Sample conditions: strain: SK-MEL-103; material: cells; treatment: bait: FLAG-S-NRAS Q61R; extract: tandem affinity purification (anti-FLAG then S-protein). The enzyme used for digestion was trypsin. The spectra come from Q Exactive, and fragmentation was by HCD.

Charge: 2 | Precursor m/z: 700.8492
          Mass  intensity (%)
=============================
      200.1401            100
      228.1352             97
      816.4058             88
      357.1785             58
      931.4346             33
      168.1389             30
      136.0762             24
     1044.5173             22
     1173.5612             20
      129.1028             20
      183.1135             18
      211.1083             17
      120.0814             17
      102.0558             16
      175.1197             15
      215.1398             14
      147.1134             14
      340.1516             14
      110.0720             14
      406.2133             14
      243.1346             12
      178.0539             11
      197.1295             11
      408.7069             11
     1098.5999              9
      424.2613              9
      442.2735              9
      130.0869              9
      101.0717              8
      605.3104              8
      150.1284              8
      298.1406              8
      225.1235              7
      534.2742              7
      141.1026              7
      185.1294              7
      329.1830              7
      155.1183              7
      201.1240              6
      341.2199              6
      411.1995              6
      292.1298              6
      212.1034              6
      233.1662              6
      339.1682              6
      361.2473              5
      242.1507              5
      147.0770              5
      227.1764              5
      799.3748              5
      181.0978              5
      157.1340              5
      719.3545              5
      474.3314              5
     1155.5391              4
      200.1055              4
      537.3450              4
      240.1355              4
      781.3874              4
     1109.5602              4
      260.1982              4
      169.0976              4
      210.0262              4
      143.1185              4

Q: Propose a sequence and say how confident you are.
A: NLEIDPNAQC[+57.0215]VK (confidence 0.99)

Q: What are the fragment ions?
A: 147.1134 (y1), 406.2133 (y3), 534.2742 (y4), 605.3104 (y5), 719.3545 (y6), 816.4058 (y7), 408.7069 (y7++), 931.4346 (y8), 1044.5173 (y9), 1173.5612 (y10), 228.1352 (b2), 357.1785 (b3), 129.1028 (y1-H2O), 130.0869 (y1-NH3), 799.3748 (y7-NH3), 211.1083 (b2-NH3), 339.1682 (b3-H2O), 340.1516 (b3-NH3), 200.1401 (a2), 329.1830 (a3), 200.1055 (int. AQ), 212.1034 (int. PN), 215.1398 (int. LE-CO), 225.1235 (int. LE-H2O), 243.1346 (int. LE), 411.1995 (int. PNAQ), 101.0717 (imm(Q)), 102.0558 (imm(E))

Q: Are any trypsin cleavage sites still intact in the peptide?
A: Count: 0.

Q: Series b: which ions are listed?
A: b2 and b3.